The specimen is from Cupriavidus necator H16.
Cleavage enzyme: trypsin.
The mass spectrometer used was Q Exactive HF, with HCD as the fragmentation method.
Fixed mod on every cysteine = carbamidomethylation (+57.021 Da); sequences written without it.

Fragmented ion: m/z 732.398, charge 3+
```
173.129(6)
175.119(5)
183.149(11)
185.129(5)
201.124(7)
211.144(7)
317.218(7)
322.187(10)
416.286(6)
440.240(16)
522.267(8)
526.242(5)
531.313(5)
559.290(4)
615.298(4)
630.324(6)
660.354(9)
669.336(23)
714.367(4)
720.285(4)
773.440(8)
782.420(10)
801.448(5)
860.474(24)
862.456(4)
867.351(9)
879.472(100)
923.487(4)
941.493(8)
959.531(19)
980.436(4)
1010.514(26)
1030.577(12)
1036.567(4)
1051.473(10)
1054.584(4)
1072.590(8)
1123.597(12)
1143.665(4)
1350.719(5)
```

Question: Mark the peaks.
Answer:
mz,ion
175.119,y1 +R
322.187,y2 +F
522.267,y4 +AE
669.336,y5 +F
782.420,y6 +L
879.472,y7 +P
440.240,y7²⁺
1010.514,y8 +M
1123.597,y9 +L
1350.719,y12 +GGL
201.124,b2 +VT
1072.590,b11
714.367,b7-H2O
941.493,b10-H2O
1054.584,b11-H2O
173.129,a2
183.149,int(PL-CO)
211.144,int(PL)

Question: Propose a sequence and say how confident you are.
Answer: VTTTDTLLGGLLMPLFAEFR
Posterior probability: 99%

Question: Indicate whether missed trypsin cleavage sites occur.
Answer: None.

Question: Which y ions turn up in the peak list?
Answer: y1, y2, y4, y5, y6, y7, y8, y9 and y12.